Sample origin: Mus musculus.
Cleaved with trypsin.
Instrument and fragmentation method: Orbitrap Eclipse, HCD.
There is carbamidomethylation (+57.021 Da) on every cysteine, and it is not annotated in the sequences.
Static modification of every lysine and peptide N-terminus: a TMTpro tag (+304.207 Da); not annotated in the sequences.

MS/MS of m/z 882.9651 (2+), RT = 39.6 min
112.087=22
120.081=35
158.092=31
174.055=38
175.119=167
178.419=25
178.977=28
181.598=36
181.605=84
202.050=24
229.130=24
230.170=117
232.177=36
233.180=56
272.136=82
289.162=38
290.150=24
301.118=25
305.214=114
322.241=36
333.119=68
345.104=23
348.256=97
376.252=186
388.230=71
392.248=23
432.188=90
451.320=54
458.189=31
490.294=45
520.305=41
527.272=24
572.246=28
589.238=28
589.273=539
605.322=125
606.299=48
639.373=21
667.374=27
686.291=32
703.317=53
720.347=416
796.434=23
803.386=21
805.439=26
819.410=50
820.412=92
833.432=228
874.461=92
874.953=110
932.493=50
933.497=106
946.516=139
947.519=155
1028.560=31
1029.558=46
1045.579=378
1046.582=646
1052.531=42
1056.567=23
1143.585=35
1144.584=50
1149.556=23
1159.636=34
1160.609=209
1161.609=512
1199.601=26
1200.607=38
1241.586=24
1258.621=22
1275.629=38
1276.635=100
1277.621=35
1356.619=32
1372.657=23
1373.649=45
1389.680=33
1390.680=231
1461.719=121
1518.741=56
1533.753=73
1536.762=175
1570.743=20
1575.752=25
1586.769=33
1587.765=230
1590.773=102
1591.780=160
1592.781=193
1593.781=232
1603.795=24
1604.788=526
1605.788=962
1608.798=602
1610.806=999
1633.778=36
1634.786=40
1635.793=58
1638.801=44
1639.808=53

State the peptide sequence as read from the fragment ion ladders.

The precursor has m/z 882.9651 and charge 2+, which gives a neutral mass of 1763.916 Da.

y ions in order from the C-terminus, measured from water plus a proton (19.018):
y1 175.119: +156.101 = R
y2 289.162: +114.043 = N
y3 388.230: +99.068 = V
y ion 606.299: +218.069 = a gap consistent with A + M(+15.99), or M + S
y ion 819.410: +213.111 = a gap consistent with G + R, or N + V
y ion 932.493: +113.083 = L/I
y ion 1160.609: +228.116 = a gap consistent with D + L/I, or E + V
y ion 1275.629: +115.020 = D
y ion 1389.680: +114.051 = N
Last y -> MH+ (whole peptide): 375.24 = A with the terminal +304.21

b ions in order from the N-terminus, measured from a proton (1.007):
b1 376.252: +375.245 = A with the terminal +304.21
b2 490.294: +114.042 = N
b3 605.322: +115.028 = D
b4 720.347: +115.025 = D
b5 833.432: +113.085 = L/I
b6 946.516: +113.084 = L/I
b7 1045.579: +99.063 = V
b8 1159.636: +114.057 = N

Putting the steps together: ANDDLLVN(218.069 Da)VNR. This is not a full sequence. Any L could be I.

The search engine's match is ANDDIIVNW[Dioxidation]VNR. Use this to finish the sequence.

- W[Dioxidation]: calculated 218.069, observed 218.069
The whole peptide comes to 1763.913 Da, against 1763.916 measured.

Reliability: highly likely
Peak annotations: immonium R-NH3 = 112.087 | y1-NH3 = 158.092 | y1 = 175.119 | y2-NH3 = 272.136 | y2 = 289.162 | tag ion = 305.214 | int. NDD = 345.104 | a1 = 348.256 | b1 = 376.252 | y3 = 388.230 | int. VNW[Dioxidation] = 432.188 | int. NDDI = 458.189 | b2 = 490.294 | y4-NH3 = 589.273 | b3 = 605.322 | y4 = 606.299 | b4-NH3 = 703.317 | b4 = 720.347 | a5 = 805.439 | y6 = 819.410 | b5 = 833.432 | y7 = 932.493 | b6 = 946.516 | b6 isotope = 947.519 | b7-NH3 = 1028.560 | b7 = 1045.579 | y9-NH3 = 1143.585 | y9-NH3 isotope = 1144.584 | b8 = 1159.636 | y9 = 1160.609 | y10 = 1275.629 | y11-NH3 = 1372.657 | y11 = 1389.680